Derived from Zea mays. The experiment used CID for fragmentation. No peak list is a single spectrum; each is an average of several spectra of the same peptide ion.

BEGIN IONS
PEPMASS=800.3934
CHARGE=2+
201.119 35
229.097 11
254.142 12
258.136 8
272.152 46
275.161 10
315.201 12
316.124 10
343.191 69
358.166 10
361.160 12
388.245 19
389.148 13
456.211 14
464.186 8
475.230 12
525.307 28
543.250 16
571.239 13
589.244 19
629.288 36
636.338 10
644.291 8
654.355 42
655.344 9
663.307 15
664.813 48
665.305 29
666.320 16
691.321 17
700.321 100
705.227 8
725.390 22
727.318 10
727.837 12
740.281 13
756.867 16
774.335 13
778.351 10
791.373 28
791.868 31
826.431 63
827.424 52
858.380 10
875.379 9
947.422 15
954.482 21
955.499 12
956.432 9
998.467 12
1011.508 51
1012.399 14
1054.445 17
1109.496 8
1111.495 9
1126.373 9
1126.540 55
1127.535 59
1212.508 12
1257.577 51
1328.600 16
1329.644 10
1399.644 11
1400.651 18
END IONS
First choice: SIAAMDGQTAEHLQK [0.99]
Mods: none
Elemental formula: C66H110N20O24S
Calculated monoisotopic mass: 1598.7723 Da
Explained intensity: 82%
Order not shown by the fragments: none
Labelled peaks: 275.16 y2, 388.25 y3, 525.31 y4, 654.36 y5, 725.39 y6, 826.43 y7, 954.48 y8, 1011.51 y9, 1126.54 y10, 1257.58 y11, 629.29 y11²⁺, 1328.60 y12, 664.81 y12²⁺, 1399.64 y13, 700.32 y13²⁺, 756.87 y14²⁺, 201.12 b2, 272.15 b3, 343.19 b4, 589.24 b6, 774.34 b8, 875.38 b9, 1212.51 b12, 663.31 b13²⁺, 727.32 b14²⁺, 258.14 y2-NH3, 636.34 y5-H2O, 1109.50 y10-NH3, 691.32 y13-H2O²⁺, 254.14 b3-H2O, 456.21 b5-H2O, 571.24 b6-H2O, 315.20 a4, 791.37 prec-H2O²⁺, 791.87 prec-NH3²⁺, 358.17 GQTA internal, 389.15 AAMD internal, 665.31 y12²⁺+i, 827.42 y7+i, 955.50 y8+i, 1127.54 y10+i, 1400.65 y13+i